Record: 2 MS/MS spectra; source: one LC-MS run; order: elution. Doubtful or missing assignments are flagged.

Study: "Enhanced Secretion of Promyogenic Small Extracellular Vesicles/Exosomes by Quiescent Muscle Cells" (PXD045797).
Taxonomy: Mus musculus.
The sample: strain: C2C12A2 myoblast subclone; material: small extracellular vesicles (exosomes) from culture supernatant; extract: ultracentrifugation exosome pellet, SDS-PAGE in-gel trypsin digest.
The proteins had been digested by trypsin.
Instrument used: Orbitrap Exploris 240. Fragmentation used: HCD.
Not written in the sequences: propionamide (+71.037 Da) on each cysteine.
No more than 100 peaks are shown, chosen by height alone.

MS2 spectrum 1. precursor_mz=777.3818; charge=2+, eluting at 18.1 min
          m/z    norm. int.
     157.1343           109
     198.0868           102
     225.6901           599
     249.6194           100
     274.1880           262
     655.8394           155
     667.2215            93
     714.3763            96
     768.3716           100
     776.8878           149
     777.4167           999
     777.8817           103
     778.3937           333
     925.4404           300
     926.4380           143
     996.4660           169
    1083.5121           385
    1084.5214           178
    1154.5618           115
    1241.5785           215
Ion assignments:
y2	274.19
precursor-18^2+	768.37
y8	925.44
y8 isotope	926.44
y9	996.47
y11	1154.56
Call: AAASVSAASDSQFSVR, probability 85%; else anything else, probability 15%
Mass error: +0.6 ppm
Share of listed intensity explained: 23%
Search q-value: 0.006
Residues the ladder does not order: A1-V5, S6-A7, S9-S14, V15-R16

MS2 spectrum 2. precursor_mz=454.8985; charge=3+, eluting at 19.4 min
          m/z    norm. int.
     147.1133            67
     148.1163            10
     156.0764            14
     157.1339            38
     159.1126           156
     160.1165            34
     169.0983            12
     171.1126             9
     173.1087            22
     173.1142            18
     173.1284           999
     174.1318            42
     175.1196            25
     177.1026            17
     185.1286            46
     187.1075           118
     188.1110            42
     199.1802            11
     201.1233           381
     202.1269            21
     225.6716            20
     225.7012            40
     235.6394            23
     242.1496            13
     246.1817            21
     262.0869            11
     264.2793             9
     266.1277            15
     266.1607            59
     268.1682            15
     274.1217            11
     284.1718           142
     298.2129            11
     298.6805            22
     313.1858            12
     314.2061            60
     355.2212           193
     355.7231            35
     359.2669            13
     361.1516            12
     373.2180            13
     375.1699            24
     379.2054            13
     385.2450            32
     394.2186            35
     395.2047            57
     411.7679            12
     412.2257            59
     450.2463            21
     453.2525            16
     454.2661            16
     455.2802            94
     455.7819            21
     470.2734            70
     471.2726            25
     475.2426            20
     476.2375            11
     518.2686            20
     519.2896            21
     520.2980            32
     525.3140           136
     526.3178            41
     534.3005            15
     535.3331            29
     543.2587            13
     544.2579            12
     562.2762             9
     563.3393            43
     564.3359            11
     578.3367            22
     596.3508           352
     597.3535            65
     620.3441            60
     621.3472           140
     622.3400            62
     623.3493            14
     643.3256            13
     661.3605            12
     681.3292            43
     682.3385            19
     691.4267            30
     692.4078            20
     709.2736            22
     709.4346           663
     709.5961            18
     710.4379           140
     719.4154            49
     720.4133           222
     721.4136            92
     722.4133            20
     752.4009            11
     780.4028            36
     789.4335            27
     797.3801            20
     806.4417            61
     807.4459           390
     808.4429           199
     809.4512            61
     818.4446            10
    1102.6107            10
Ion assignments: none made
Call: no peptide assigned